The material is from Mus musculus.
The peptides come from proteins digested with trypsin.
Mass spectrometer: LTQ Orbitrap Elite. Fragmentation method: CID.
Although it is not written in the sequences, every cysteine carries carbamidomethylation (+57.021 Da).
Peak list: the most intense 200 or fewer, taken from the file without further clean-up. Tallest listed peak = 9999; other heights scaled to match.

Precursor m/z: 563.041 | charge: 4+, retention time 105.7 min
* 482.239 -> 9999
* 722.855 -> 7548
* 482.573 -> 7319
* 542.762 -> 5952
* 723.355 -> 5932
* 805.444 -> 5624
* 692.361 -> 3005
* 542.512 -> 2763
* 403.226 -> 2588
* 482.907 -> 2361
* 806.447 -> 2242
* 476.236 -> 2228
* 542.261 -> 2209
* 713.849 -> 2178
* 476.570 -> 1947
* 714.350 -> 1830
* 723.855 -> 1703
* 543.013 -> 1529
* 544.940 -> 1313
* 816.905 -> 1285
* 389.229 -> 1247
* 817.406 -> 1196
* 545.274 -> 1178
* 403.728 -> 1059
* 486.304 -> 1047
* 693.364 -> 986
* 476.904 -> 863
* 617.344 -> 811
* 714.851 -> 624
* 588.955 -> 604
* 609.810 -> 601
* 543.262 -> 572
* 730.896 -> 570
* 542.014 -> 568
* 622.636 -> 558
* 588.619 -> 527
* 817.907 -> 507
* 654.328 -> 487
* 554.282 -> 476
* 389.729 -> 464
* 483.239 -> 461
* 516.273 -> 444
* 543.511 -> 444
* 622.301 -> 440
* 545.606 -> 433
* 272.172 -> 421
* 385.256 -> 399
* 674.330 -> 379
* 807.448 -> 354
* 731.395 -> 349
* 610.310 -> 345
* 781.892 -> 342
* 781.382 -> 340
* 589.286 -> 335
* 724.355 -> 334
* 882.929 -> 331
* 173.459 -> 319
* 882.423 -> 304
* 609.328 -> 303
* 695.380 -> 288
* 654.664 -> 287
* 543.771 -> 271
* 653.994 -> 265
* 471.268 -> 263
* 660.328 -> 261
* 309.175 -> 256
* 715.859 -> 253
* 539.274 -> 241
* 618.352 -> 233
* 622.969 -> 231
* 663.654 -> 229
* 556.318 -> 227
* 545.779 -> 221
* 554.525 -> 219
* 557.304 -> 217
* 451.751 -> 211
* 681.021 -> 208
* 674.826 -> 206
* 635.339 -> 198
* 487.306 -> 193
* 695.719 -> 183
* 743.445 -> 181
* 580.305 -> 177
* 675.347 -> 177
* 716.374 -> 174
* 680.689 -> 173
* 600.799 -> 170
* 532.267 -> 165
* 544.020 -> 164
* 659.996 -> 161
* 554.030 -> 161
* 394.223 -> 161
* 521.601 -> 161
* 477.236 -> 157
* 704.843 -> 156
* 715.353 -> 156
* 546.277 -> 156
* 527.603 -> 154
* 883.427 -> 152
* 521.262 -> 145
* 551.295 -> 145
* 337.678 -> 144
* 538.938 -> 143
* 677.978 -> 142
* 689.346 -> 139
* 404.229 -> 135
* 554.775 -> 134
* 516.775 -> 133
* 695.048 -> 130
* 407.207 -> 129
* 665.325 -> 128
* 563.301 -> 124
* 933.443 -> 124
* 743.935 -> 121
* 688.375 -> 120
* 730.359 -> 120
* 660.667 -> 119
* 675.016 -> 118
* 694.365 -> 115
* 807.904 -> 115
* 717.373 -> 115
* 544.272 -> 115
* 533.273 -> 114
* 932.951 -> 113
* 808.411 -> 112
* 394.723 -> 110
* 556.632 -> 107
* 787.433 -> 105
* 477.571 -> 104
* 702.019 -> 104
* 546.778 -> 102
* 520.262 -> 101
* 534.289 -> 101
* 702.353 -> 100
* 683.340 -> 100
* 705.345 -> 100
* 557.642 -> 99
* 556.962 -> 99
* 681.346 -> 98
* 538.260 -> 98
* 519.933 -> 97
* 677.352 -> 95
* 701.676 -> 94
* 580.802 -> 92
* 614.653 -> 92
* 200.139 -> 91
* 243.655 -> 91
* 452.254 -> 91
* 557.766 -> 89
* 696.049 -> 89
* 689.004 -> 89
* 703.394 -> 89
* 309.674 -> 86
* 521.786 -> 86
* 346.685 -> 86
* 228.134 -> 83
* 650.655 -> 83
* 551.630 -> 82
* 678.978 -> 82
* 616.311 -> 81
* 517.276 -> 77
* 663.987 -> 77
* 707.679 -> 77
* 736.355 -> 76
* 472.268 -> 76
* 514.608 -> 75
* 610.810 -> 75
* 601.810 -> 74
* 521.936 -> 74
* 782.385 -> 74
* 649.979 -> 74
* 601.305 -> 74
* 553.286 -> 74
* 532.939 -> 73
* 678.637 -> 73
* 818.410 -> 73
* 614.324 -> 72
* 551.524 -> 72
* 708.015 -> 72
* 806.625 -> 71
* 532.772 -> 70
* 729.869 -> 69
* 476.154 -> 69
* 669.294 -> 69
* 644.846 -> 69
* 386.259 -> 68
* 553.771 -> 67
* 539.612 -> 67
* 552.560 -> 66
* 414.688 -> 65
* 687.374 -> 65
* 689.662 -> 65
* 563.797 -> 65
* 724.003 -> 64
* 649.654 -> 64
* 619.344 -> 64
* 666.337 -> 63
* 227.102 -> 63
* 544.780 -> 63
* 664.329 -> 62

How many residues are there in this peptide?
19 amino acid residues.

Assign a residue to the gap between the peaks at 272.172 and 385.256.
They sit 113.084 apart, and that matches leucine or isoleucine (L/I) (residue mass 113.084).

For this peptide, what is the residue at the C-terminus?
R, that is, arginine.

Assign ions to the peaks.
internal PE = 227.102, y4^2+ = 243.655, y2 = 272.172, y5^2+ = 309.175, y5^2+ isotope = 309.674, b6-H2O^2+ = 337.678, b6^2+ = 346.685, y3 = 385.256, y3 isotope = 386.259, b7-H2O^2+ = 394.223, b7-H2O^2+ isotope = 394.723, b7^2+ = 403.226, b7^2+ isotope = 403.728, b7^2+ 2nd isotope = 404.229, b8^2+ = 451.751, b8^2+ isotope = 452.254, y12^3+ = 482.239, y12^3+ isotope = 482.573, y12^3+ 2nd isotope = 482.907, y12^3+ 3rd isotope = 483.239, y4 = 486.304, y4 isotope = 487.306, b9^2+ = 516.273, b9^2+ isotope = 516.775, b9^2+ 2nd isotope = 517.276, y13^3+ = 519.933, b13^3+ = 521.262, b13^3+ isotope = 521.601, b13^3+ 2nd isotope = 521.936, b4 = 534.289, y14^3+ = 538.938, y14^3+ isotope = 539.274, y14^3+ 2nd isotope = 539.612, b14^3+ = 544.940, b14^3+ isotope = 545.274, b14^3+ 2nd isotope = 545.606, b10^2+ = 580.305, b10^2+ isotope = 580.802, b15^3+ = 588.619, b15^3+ isotope = 588.955, b15^3+ 2nd isotope = 589.286, y10-H2O^2+ = 600.799, y10-H2O^2+ isotope = 601.305, y10-H2O^2+ 2nd isotope = 601.810, y10^2+ = 609.810, y10^2+ isotope = 610.310, y10^2+ 2nd isotope = 610.810, y5 = 617.344, y5 isotope = 618.352, b16^3+ = 622.301, b16^3+ isotope = 622.636, b16^3+ 2nd isotope = 622.969, b5 = 635.339, b17^3+ = 659.996, b17^3+ isotope = 660.328, b17^3+ 2nd isotope = 660.667, y11-H2O^2+ = 665.325, y11^2+ = 674.330, y11^2+ isotope = 674.826, y6 = 688.375, b6 = 692.361, b6 isotope = 693.364, b6 2nd isotope = 694.365, y18^3+ = 707.679, y18^3+ isotope = 708.015, y12-H2O^2+ = 713.849, y12-H2O^2+ isotope = 714.350, y12-H2O^2+ 2nd isotope = 714.851, y12-H2O^2+ 3rd isotope = 715.353, y12^2+ = 722.855, y12^2+ isotope = 723.355, y12^2+ 2nd isotope = 723.855, y12^2+ 3rd isotope = 724.355, b13^2+ = 781.382, b7-H2O = 787.433, b7 = 805.444, b7 isotope = 806.447, b7 2nd isotope = 807.448, y14^2+ = 807.904, y14^2+ isotope = 808.411, b14^2+ = 816.905, b14^2+ isotope = 817.406, b14^2+ 2nd isotope = 817.907, b14^2+ 3rd isotope = 818.410, b15^2+ = 882.423, b15^2+ isotope = 882.929, b15^2+ 2nd isotope = 883.427, b16^2+ = 932.951

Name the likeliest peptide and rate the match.
1. KYELTGLPEQDRMAMTLPR	99%

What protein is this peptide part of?
Tyrosine-protein kinase (Abl2, B2RQ57), residues 683 to 701.

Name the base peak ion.
The peak at m/z 482.239 comes from y12^3+, that is, the last 12 residues (PEQDRMAMTLPR), charge 3+.

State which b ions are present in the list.
b4, b5, b6, b7, b8, b9, b10, b13, b14, b15, b16 and b17.